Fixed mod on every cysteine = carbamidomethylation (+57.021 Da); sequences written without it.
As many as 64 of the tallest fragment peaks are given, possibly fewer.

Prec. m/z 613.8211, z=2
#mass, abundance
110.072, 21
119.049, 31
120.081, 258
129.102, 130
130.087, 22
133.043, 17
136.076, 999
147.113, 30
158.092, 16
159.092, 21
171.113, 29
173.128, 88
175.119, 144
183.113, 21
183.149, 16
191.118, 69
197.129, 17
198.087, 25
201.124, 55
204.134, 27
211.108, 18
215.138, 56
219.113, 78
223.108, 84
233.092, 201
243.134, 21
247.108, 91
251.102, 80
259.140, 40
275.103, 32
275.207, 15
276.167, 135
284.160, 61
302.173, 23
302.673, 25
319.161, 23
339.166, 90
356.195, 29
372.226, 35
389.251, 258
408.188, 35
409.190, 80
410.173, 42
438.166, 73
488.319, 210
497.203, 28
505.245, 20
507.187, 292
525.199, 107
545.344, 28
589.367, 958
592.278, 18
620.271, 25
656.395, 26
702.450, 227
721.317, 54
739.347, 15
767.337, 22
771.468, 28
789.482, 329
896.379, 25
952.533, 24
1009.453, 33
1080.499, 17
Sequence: [Gln->pyro-Glu]-QYYSITVLTR (prob. 90%)
PTMs: cyclisation to pyroglutamate on the N-terminus | Molecular formula: C57H87N13O17 | Backbone bonds with an ion: 8 of 9 | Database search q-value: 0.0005 | Source protein: 23 kDa subunit of oxygen evolving system of photosystem II (LOC100827919, I1H3Y8) | Position in protein: 192-201 | Species: Brachypodium distachyon | Precursor neutral mass: 1225.628 Da | Order taken from the database: Q1-Y2
Marked peaks: 175.119 -> y1, 276.167 -> y2, 389.251 -> y3, 488.319 -> y4, 589.367 -> y5, 702.450 -> y6, 789.482 -> y7, 275.103 -> b2, 438.166 -> b3, 525.199 -> b4, 158.092 -> y1-NH3, 259.140 -> y2-NH3, 372.226 -> y3-NH3, 771.468 -> y7-H2O, 507.187 -> b4-H2O, 620.271 -> b5-H2O, 721.317 -> b6-H2O, 247.108 -> a2, 410.173 -> a3, 497.203 -> a4, 173.128 -> int SI-CO, 183.113 -> int SI-H2O, 197.129 -> int IT-H2O, 201.124 -> int SI, 215.138 -> int IT, 223.108 -> int YS-CO, 233.092 -> int YS-H2O, 251.102 -> int YS, 284.160 -> int SIT-H2O, 302.173 -> int SIT, 136.076 -> immonium Y

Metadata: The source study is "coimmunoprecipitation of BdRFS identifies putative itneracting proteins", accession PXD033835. Organism: Brachypodium distachyon. Sample details: material: leaf; health: healthy; extract: co-immunoprecipitation eluate, in-gel trypsin digest. The proteins underwent trypsin digestion. Instrument of acquisition: Q Exactive HF. The peak lists were processed by MaxQuant, which moves fragments of known charge to their 1+ m/z.